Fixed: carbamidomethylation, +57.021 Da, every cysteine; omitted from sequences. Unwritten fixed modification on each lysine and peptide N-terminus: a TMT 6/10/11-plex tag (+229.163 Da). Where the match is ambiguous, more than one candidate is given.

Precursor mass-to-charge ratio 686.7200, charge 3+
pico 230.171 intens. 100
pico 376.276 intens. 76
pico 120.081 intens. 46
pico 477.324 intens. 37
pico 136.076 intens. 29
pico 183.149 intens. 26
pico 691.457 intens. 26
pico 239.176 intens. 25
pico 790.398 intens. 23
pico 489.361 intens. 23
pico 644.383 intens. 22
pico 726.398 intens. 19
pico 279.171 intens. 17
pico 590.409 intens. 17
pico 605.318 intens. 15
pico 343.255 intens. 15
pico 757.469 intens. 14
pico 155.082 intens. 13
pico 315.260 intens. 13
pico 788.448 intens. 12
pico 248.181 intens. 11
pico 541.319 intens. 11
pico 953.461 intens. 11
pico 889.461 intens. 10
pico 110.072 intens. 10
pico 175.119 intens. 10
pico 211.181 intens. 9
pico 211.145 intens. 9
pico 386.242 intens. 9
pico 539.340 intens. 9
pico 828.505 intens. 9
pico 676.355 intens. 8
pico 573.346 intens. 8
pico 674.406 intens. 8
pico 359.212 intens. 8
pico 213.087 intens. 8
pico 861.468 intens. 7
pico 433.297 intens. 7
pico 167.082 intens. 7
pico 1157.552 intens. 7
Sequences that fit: {"IM(ox)DANYFGPITLTK": "99%"}
Modified residues: oxidation on M2
Elemental formula: C89[13C]8H154N18[15N]2O26S
Monoisotopic mass: 2057.1273 Da
Matched intensity: 69%
Bond coverage: 10 of 13
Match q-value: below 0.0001
Protein's organism: Mus musculus
Precursor neutral mass: 2057.138 Da
Order not fixed by the main ion series: M2-D3, F7-G8, P9-I10
Peak labels: 376.28 is y1 | 477.32 is y2 | 590.41 is y3 | 691.46 is y4 | 343.26 is b1 | 605.32 is b3 | 676.36 is b4 | 790.40 is b5 | 953.46 is b6 | 1157.55 is b8 | 541.32 is b3-64 | 726.40 is b5-64 | 889.46 is b6-64 | 315.26 is a1 | 155.08 is GP internal | 183.15 is PI-28 internal | 211.15 is PI internal | 120.08 is F immonium | 136.08 is Y immonium | 230.17 is whole tag

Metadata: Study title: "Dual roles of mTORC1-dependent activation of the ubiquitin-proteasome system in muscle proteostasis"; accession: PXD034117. The sample was prepared from Mus musculus. The sample: material: skeletal muscle. The peptides result from digestion with trypsin. Source instrument: Q Exactive HF.